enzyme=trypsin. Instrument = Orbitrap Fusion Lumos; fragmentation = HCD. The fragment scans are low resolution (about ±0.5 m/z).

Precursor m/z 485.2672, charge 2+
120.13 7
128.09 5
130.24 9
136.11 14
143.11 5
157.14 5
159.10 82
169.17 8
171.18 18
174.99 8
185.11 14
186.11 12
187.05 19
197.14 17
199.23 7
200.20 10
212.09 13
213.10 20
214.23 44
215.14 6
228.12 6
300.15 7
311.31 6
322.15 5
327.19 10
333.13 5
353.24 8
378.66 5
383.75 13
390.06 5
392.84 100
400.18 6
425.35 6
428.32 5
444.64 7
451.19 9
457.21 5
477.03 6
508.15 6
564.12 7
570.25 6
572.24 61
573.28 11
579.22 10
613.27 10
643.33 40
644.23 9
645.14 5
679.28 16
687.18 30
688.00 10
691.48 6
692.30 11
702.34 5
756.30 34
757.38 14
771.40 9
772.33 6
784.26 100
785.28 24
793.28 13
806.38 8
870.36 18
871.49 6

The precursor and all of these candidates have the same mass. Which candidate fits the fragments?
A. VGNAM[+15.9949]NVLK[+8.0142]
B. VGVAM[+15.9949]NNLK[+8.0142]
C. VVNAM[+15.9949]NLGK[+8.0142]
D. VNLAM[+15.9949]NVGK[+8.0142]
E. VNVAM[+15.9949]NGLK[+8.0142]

D, VNLAM[+15.9949]NVGK[+8.0142]. b and y ions with a match: 3 for A, 6 for B, 6 for C, 12 for D and 7 for E.

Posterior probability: 99%
Assigned peaks: 197.14 b2-NH3; 212.09 y2; 213.10 y4++; 214.23 b2; 311.31 y3; 322.15 y6++; 327.19 b3; 378.66 y7++; 425.35 y4; 572.24 y5; 573.28 y5 13C; 643.33 y6; 644.23 y6 13C; 756.30 y7; 757.38 y7 13C; 870.36 y8; 871.49 y8 13C